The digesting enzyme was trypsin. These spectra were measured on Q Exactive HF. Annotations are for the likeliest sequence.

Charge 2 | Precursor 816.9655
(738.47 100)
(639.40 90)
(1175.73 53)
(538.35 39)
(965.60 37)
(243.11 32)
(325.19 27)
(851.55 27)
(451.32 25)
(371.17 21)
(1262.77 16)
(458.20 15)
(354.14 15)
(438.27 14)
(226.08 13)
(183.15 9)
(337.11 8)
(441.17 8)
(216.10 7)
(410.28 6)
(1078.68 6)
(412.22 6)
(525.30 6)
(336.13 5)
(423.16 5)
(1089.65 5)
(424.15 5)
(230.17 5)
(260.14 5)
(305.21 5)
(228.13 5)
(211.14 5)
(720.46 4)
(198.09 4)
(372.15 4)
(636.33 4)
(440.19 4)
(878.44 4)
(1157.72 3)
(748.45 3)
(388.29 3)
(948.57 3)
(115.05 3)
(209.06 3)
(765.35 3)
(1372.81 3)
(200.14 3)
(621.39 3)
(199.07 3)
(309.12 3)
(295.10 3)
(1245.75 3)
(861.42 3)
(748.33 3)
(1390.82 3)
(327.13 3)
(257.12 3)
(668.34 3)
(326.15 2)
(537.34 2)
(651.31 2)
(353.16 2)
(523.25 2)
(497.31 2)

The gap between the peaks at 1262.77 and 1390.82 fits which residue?
Subtraction gives 128.05, which matches the residue mass of glutamine (Q) (128.06).

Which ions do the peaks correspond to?
451.32 (y1), 538.35 (y2), 639.40 (y3), 738.47 (y4), 851.55 (y5), 965.60 (y6), 1078.68 (y7), 1175.73 (y8), 1262.77 (y9), 1390.82 (y10), 243.11 (b2), 371.17 (b3), 458.20 (b4), 668.34 (b6), 621.39 (y3-H2O), 720.46 (y4-H2O), 948.57 (y6-NH3), 1157.72 (y8-H2O), 1245.75 (y9-NH3), 1372.81 (y10-H2O), 226.08 (b2-NH3), 353.16 (b3-H2O), 354.14 (b3-NH3), 440.19 (b4-H2O), 441.17 (b4-NH3), 651.31 (b6-NH3), 765.35 (b7-NH3), 878.44 (b8-NH3), 183.15 (internal PI-CO), 198.09 (internal QS-H2O), 200.14 (internal IN-CO), 211.14 (internal PI), 216.10 (internal QS), 228.13 (internal IN), 257.12 (internal QQ), 325.19 (internal PIN), 412.22 (internal SPIN), 438.27 (internal PINI), 537.34 (internal PINIV), 305.21 (cleaved tag)

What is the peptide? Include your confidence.
NQQSPINIVTSK[TMTpro]
Probability: 0.99
Lower-ranked matches: none found

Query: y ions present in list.
y1, y2, y3, y4, y5, y6, y7, y8, y9 and y10.

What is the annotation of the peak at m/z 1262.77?
mz=1262.77; ion=y9; description=the last 9 residues (SPINIVTSK), charge 1+

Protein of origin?
Carbonic anhydrase 4 (Ca4, P48284), residues 48 to 59; number of other genes with the same peptide: 1.